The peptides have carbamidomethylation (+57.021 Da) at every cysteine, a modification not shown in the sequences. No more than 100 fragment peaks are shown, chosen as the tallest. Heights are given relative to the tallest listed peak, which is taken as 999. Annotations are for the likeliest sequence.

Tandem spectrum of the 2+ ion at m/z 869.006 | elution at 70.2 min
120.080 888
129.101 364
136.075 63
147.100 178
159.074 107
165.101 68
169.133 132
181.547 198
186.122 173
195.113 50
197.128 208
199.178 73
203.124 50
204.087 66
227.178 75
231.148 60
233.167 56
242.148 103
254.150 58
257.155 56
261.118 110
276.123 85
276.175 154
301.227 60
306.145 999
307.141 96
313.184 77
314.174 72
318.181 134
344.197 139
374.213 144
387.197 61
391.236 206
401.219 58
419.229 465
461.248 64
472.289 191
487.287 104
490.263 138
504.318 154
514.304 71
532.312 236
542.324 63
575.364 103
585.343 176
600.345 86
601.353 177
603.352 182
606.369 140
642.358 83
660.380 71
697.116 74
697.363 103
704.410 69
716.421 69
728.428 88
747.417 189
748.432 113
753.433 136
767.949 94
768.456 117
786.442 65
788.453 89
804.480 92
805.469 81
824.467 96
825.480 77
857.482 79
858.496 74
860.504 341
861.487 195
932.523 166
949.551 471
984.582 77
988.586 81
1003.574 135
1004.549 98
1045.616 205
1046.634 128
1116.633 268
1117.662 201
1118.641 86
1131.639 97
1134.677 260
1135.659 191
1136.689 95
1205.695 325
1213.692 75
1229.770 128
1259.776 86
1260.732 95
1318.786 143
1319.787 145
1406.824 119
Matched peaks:
- 606.369: y5
- 753.433: y6
- 949.551: y8
- 1134.677: y10
- 1205.695: y11
- 1318.786: y12
- 159.074: b2
- 306.145: b3
- 419.229: b4
- 532.312: b5
- 603.352: b6
- 660.380: b7
- 788.453: b8
- 984.582: b10
- 1131.639: b11
- 1259.776: b12
- 1406.824: b13
- 767.949: b14++
- 314.174: y3-NH3
- 461.248: y4-NH3
- 932.523: y8-NH3
- 1117.662: y10-NH3
- 401.219: b4-H2O
- 514.304: b5-H2O
- 585.343: b6-H2O
- 642.358: b7-H2O
- 391.236: a4
- 504.318: a5
- 860.504: precursor-NH3++
- 169.133: PV-CO internal
- 186.122: GK internal
- 197.128: PV internal
- 242.148: QL internal
- 318.181: GFL internal
- 344.197: PVF internal
- 472.289: KPVF internal
- 747.417: PVFKFQ internal
- 120.080: imm F
- 768.456: b14++ M+1
- 1319.787: y12 M+1
Proposed peptide: TGFLLAGKPVFKFQLA
Estimated probability: 0.99
Calculated mass: 1736.0025 Da
Intensity explained: 59%
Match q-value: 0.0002
Protein match: Secretoglobin family 1D member 1 (SCGB1D1, O95968)
Organism: Homo sapiens
Measured neutral mass: 1735.997 Da
Residues the ladder does not order: T1-G2, P9-V10, L15-A16

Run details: This one is from Homo sapiens. Recorded for this sample: material: tear fluid; extract: endogenous peptides (10 kDa filtrate). Note that the peptides were measured with no protease digestion. For these measurements the instrument was Orbitrap Eclipse and fragmentation was done by HCD.